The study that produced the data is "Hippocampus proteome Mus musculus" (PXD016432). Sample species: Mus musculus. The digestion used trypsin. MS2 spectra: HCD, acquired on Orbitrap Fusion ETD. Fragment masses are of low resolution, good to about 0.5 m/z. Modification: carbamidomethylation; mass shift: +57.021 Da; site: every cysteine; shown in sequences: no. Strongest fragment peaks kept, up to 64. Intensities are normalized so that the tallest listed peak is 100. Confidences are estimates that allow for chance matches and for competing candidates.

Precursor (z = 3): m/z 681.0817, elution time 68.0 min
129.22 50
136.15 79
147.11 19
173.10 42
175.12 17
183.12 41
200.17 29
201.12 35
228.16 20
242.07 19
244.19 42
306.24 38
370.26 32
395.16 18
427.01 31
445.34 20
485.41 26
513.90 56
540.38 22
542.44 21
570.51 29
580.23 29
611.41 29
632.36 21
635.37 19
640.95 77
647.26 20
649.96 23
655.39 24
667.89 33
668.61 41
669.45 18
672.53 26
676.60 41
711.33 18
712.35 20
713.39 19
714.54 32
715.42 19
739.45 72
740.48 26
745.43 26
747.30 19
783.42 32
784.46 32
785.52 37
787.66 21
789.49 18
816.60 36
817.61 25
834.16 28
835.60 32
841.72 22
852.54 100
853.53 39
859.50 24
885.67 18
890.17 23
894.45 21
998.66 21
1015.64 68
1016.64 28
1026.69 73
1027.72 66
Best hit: (carb)-RLQVAQLYPIAIFIKPK
ID confidence: 80%
Other contenders: none found
Measured neutral mass: 2040.223 Da
What each peak is:
129.22 50 y1-H2O
136.15 79 imm(Y)
147.11 19 y1
173.10 42 n/a
175.12 17 n/a
183.12 41 n/a
200.17 29 b1
201.12 35 n/a
228.16 20 n/a
242.07 19 n/a
244.19 42 y2
306.24 38 b5 2+
370.26 32 b6 2+
395.16 18 n/a
427.01 31 b7 2+
445.34 20 n/a
485.41 26 y4
513.90 56 y9 2+
540.38 22 b4
542.44 21 n/a
570.51 29 n/a
580.23 29 n/a
611.41 29 b5
632.36 21 y5
635.37 19 n/a
640.95 77 n/a
647.26 20 n/a
649.96 23 n/a
655.39 24 n/a
667.89 33 n/a
668.61 41 n/a
669.45 18 n/a
672.53 26 n/a
676.60 41 n/a
711.33 18 n/a
712.35 20 n/a
713.39 19 n/a
714.54 32 n/a
715.42 19 n/a
739.45 72 b6
740.48 26 b6 iso1
745.43 26 y6
747.30 19 n/a
783.42 32 n/a
784.46 32 n/a
785.52 37 n/a
787.66 21 n/a
789.49 18 n/a
816.60 36 y7
817.61 25 n/a
834.16 28 n/a
835.60 32 b14 2+
841.72 22 n/a
852.54 100 b7
853.53 39 b7 iso1
859.50 24 n/a
885.67 18 n/a
890.17 23 n/a
894.45 21 n/a
998.66 21 n/a
1015.64 68 b8
1016.64 28 b8 iso1
1026.69 73 y9
1027.72 66 n/a